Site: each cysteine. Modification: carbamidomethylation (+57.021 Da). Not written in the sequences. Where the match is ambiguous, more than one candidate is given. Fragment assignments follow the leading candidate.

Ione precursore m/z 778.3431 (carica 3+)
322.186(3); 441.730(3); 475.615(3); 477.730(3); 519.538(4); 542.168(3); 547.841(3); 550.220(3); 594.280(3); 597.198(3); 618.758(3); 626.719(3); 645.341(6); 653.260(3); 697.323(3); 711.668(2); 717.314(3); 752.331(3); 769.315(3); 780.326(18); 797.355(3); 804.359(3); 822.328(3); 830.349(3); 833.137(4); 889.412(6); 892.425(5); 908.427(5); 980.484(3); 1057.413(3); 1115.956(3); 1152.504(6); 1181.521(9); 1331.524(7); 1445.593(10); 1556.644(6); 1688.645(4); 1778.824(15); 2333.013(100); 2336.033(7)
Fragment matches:
2333.013,precursor
780.326,b6
1181.521,y9
645.341,y5
889.412,y7
1152.504,b9
908.427,b7
1688.645,b13
752.331,a6
322.186,y2
550.220,b4
Hits:
#1 YRDDMVKEDYEDESHVFR, good
Mods: none | Mass error: +0.4 ppm | Backbone bonds with an ion: 7 of 17 | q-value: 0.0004 | Source protein: Intracellular hyaluronan-binding protein 4 (Habp4, Q9JKS5) | Taxon: Mus musculus | Measured neutral mass: 2332.007 Da | Order not fixed by the main ion series: Y1-D4, M5-V6, E8-D9, Y10-E11, D12-E13, S14-V16, F17-R18

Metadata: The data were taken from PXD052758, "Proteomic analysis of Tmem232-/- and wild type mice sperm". The sample derives from Mus musculus. Experimental condition: material: sperm from caudal epididymis; time: 8 weeks old; multiplexed genotypes: Tmem232 knockout and wild type. Digestion of the proteins employed trypsin. Recorded on timsTOF Pro. The software merged each recognised isotope cluster into one peak at charge 1.